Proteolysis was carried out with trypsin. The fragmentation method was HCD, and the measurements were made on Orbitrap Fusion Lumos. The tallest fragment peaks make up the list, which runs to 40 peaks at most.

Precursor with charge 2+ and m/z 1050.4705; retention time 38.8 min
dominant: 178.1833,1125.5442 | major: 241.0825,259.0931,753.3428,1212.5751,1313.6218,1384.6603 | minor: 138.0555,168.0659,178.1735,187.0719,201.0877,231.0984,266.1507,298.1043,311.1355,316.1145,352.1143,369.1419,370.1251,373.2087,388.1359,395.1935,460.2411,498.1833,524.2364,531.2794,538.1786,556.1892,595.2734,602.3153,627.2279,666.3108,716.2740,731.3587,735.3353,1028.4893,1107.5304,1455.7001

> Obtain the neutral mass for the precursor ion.
Computed: 2098.926 Da. Method: (m/z − 1.00728) × 2.

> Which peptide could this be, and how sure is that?
EEEEGAAATSPPAEEAASPEK
Reliability: very high, 99%

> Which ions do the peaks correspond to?
373.21,y3
460.24,y4
531.28,y5
602.32,y6
731.36,y7
1028.49,y10
1125.54,y11
1212.58,y12
1313.62,y13
1384.66,y14
1455.70,y15
259.09,b2
388.14,b3
716.27,b7
1107.53,y11-H2O
241.08,b2-H2O
370.13,b3-H2O
556.19,b5-H2O
627.23,b6-H2O
231.10,a2
187.07,internal-EG
201.09,internal-AE
266.15,internal-PPA
298.10,internal-EEG-H2O
316.11,internal-EEG
395.19,internal-PPAE
524.24,internal-PPAEE
595.27,internal-PPAEEA